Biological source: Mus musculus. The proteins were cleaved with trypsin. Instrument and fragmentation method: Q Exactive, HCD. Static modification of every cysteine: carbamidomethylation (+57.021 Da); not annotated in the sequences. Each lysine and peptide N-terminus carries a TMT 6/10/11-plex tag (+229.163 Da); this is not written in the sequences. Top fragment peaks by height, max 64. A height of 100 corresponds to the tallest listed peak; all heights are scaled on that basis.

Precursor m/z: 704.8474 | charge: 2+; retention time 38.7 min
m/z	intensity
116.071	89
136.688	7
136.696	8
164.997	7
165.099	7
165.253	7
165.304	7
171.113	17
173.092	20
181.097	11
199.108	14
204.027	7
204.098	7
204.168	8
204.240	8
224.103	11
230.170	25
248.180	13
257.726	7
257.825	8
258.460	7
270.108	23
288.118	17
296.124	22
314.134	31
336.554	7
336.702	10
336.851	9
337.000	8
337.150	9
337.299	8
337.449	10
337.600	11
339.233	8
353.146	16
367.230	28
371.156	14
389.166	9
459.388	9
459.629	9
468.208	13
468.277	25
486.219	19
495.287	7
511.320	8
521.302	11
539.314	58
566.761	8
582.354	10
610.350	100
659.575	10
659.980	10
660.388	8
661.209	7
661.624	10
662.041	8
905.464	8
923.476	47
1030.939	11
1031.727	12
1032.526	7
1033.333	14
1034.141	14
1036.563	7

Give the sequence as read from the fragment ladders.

Precursor m/z 704.8474 at 2+ works out to 1407.680 Da neutral mass.

From a start of water plus a proton (19.018), the y ions read from the C-terminal end:
y1 116.071: +97.053 = P
y2 173.092: +57.021 = G
y3 288.118: +115.026 = D
y4 389.166: +101.048 = T
y5 486.219: +97.053 = P
Last y -> MH+ (whole peptide): 922.47 = residues not identified by this step

b ions, from the N-terminus, starting at a proton (1.007):
b1 367.230: +366.223 = H with the terminal +229.16
b2 468.277: +101.047 = T
b3 539.314: +71.037 = A
b4 610.350: +71.036 = A
b? 923.476: +313.126 = residues not identified by this step

These steps get as far as HTAA{313.126}PTDGP, leaving the gaps open.

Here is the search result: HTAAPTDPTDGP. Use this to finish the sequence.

Gap 313.126 -> PTD (313.127)
Total: 1407.683 Da calculated, 1407.680 Da from the precursor.

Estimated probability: 99%
Peak annotations:
- 116.071: y1
- 171.113: int PT-CO
- 173.092: y2
- 181.097: int PT-H2O
- 199.108: int PT
- 230.170: tag ion
- 270.108: y3-H2O
- 288.118: y3
- 296.124: int PTD-H2O
- 314.134: int PTD
- 339.233: a1
- 367.230: b1
- 371.156: y4-H2O
- 389.166: y4
- 468.208: y5-H2O
- 468.277: b2
- 486.219: y5
- 511.320: a3
- 521.302: b3-H2O
- 539.314: b3
- 582.354: a4
- 610.350: b4
- 905.464: b7-H2O
- 923.476: b7